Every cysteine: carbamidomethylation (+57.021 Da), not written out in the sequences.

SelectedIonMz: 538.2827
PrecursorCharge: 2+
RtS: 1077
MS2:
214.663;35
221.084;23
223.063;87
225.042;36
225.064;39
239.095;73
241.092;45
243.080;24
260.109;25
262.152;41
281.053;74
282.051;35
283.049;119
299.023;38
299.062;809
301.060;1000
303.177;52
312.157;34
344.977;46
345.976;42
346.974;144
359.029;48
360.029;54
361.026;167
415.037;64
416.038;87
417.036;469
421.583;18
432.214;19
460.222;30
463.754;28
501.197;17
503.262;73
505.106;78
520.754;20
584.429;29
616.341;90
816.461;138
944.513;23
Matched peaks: 303.177 is y2; 432.214 is y3; 503.262 is y4; 616.341 is y5; 816.461 is y6; 944.513 is y7; 260.109 is b2; 460.222 is b3; 463.754 is y7-H2O++; 243.080 is b2-NH3
Likeliest peptide: MQK(+72.02)LAEQR
Certainty: possible
Next best: none close
Observed mass: 1074.551 Da

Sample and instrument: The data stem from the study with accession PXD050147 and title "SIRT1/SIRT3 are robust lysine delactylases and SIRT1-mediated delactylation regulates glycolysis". The biological material was derived from Homo sapiens. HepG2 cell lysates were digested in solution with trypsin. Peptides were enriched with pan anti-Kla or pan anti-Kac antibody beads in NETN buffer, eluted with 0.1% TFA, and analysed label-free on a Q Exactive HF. Sample conditions: strain: HepG2; material: cells; health: hepatoblastoma; genotype: wild type; extract: lysine lactylation peptide enrichment (pan anti-Kla). Proteolysis: trypsin. Which instrument and fragmentation? Q Exactive HF and HCD.